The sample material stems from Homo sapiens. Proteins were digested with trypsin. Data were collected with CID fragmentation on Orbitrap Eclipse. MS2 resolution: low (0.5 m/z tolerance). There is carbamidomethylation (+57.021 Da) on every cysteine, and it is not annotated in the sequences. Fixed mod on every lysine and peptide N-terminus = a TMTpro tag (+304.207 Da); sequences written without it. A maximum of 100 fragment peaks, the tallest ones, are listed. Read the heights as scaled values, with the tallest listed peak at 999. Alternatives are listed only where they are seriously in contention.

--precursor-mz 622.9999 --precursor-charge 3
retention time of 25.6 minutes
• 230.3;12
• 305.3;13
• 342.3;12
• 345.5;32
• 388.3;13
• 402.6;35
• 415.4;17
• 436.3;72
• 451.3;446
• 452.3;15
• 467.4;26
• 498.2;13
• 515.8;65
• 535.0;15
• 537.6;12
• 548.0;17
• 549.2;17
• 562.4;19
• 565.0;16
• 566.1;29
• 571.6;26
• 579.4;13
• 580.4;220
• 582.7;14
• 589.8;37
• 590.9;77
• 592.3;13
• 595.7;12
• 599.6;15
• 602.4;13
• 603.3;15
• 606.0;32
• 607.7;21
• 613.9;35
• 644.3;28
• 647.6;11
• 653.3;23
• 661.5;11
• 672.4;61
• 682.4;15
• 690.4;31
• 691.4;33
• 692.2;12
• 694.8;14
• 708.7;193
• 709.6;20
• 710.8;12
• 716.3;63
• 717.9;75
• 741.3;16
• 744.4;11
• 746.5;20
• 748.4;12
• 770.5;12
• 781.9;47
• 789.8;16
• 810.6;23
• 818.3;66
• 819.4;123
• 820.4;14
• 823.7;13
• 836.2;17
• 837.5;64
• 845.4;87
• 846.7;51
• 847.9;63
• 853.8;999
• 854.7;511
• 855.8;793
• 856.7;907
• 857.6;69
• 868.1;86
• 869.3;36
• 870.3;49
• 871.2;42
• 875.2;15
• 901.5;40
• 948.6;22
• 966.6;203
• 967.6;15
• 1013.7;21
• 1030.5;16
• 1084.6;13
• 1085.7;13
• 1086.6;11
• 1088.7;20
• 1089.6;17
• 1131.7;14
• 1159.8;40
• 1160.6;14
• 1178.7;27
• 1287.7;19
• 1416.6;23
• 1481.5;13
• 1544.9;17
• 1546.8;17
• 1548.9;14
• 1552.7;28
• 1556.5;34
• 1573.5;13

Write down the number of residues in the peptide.
It has 10 residues.

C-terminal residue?
Residue: lysine (K).

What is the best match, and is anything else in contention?
1) MPRPDEEQEK [99%]

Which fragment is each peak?
436.3 is b1; 451.3 is y1; 452.3 is y1 isotope; 515.8 is b6 2+; 580.4 is y2; 589.8 is y7 2+; 644.3 is b8 2+; 672.4 is b3-NH3; 690.4 is y3-H2O; 691.4 is y3-NH3; 708.7 is y3 or b9 2+; 716.3 is y9 2+; 819.4 is y4-H2O; 820.4 is y4-H2O isotope; 837.5 is y4; 901.5 is b5; 948.6 is y5-H2O; 966.6 is y5; 967.6 is y5 isotope; 1178.7 is y7; 1416.6 is b9

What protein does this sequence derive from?
G-patch domain and KOW motifs-containing protein (GPKOW, Q92917), residues 223 to 232.

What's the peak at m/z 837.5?
m/z: 837.5 | Ion: y4 | Description: the last 4 residues (EQEK), charge 1+

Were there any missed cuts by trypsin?
Zero.

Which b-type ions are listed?
b1, b5, b6, b8 and b9.